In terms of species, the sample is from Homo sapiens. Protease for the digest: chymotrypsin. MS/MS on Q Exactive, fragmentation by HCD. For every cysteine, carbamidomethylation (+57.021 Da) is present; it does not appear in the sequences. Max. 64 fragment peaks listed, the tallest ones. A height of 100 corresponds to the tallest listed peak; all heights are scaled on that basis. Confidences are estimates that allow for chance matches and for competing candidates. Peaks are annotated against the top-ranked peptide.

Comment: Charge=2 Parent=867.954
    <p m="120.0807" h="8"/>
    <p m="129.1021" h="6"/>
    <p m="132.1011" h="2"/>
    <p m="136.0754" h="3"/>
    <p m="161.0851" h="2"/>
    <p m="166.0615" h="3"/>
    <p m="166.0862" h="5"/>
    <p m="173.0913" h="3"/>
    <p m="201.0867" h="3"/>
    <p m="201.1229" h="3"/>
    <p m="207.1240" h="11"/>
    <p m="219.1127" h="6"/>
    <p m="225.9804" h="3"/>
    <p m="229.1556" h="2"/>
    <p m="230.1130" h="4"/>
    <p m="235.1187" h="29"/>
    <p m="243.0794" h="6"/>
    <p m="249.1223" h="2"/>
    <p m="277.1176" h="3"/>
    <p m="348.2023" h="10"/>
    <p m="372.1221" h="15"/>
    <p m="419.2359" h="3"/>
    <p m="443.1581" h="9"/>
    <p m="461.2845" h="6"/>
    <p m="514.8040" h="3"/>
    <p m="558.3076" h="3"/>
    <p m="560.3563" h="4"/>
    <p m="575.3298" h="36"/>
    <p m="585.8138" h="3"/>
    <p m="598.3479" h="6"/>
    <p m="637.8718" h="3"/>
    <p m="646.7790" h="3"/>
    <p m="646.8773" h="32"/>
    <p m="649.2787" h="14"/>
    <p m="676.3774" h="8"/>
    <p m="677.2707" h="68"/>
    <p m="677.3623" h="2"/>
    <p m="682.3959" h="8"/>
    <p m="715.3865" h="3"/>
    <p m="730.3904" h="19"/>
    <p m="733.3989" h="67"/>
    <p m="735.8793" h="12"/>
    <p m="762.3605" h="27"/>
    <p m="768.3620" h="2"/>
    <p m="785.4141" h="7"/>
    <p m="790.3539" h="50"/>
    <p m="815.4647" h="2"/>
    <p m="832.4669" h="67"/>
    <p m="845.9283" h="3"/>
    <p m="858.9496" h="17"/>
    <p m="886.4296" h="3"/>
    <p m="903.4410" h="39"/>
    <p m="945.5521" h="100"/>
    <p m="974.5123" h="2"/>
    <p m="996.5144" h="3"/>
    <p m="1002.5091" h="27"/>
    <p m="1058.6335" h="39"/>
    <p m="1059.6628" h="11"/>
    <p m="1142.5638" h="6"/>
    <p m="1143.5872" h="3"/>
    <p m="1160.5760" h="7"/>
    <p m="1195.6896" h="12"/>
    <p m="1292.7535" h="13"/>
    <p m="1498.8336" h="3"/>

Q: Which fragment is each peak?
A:
| m/z | ion |
|---|---|
| 120.0807 | immonium F |
| 166.0862 | y1 |
| 173.0913 | int EA-28 |
| 201.0867 | int EA |
| 207.1240 | int PH-28 |
| 235.1187 | int PH |
| 243.0794 | b2 |
| 348.2023 | int PHI |
| 372.1221 | b3 |
| 443.1581 | b4 |
| 461.2845 | int PHII |
| 558.3076 | y5-17 |
| 560.3563 | int PHIIV |
| 575.3298 | y5 |
| 598.3479 | y11(2+) |
| 637.8718 | y12-18(2+) |
| 646.8773 | y12(2+) |
| 649.2787 | a6 |
| 676.3774 | y6 |
| 677.2707 | b6 |
| 682.3959 | y13(2+) |
| 715.3865 | y7-18 |
| 733.3989 | y7 |
| 735.8793 | b14(2+) |
| 762.3605 | a7 |
| 785.4141 | b15(2+) |
| 790.3539 | b7 |
| 832.4669 | y8 |
| 858.9496 | parent-18(2+) |
| 903.4410 | b8 |
| 945.5521 | y9 |
| 974.5123 | a9 |
| 1002.5091 | b9 |
| 1058.6335 | y10 |
| 1142.5638 | b11-18 |
| 1160.5760 | b11 |
| 1195.6896 | y11 |
| 1292.7535 | y12 |

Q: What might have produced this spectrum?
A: (pyro)-QMEAPHIIVGTPGRVF (very high)

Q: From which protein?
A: Eukaryotic initiation factor 4A-I (EIF4A1, P60842), residues 148 to 163.

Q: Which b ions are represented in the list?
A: b2, b3, b4, b6, b7, b8, b9, b11, b14 and b15.

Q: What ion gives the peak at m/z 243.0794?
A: The peak at m/z 243.0794 is assigned to b2, which represents the first 2 residues (QM), charge 1+.